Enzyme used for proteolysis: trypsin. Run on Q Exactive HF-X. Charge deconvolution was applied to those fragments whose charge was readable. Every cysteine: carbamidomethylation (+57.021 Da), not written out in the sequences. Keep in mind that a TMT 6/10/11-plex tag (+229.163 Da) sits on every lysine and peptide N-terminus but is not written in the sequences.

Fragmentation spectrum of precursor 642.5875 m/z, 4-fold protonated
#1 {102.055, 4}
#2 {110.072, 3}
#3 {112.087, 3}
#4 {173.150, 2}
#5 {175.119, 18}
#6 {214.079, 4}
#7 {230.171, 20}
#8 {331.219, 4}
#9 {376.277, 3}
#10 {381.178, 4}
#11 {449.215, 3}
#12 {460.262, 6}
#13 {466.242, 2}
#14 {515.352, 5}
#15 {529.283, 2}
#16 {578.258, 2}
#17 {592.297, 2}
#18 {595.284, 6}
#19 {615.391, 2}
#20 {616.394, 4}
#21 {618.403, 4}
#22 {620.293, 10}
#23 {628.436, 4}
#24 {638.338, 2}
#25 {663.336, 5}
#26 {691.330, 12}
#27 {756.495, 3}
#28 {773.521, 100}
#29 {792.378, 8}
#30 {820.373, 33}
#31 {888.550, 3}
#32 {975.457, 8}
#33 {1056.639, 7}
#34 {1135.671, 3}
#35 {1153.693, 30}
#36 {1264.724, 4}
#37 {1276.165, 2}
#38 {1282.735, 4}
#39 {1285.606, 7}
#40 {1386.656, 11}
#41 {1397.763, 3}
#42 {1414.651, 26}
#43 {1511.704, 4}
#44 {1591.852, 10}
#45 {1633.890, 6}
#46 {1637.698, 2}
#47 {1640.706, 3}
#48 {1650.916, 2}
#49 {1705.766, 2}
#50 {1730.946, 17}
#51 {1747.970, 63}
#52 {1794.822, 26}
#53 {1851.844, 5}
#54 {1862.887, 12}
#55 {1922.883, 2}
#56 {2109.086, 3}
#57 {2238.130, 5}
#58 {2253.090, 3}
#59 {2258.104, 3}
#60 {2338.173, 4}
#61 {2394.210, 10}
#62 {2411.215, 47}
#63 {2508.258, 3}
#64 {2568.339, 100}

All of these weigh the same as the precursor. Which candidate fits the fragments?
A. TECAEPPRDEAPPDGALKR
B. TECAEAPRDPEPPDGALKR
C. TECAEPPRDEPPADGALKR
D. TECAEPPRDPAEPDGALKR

(C)

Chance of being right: 0.99
Fragment ions: 102.055: immonium E | 112.087: immonium R-NH3 | 175.119: y1 | 230.171: tag ion | 331.219: b1 | 381.178: int PPAD | 460.262: b2 | 466.242: int PPRD | 515.352: y2-NH3 | 592.297: a3 | 595.284: int PPRDE | 620.293: b3 | 628.436: y3-NH3 | 638.338: parent-NH3++++ | 663.336: a4 | 691.330: b4 | 756.495: y5-NH3 | 773.521: y5 | 792.378: a5 | 820.373: b5 | 888.550: y6 | 1056.639: y8 | 1153.693: y9 | 1264.724: y10-H2O | 1282.735: y10 | 1285.606: b9 | 1386.656: a10 | 1397.763: y11 | 1414.651: b10 | 1511.704: b11 | 1633.890: y13-NH3 | 1650.916: y13 | 1730.946: y14-NH3 | 1747.970: y14 | 1794.822: b14 | 1851.844: b15 | 1922.883: b16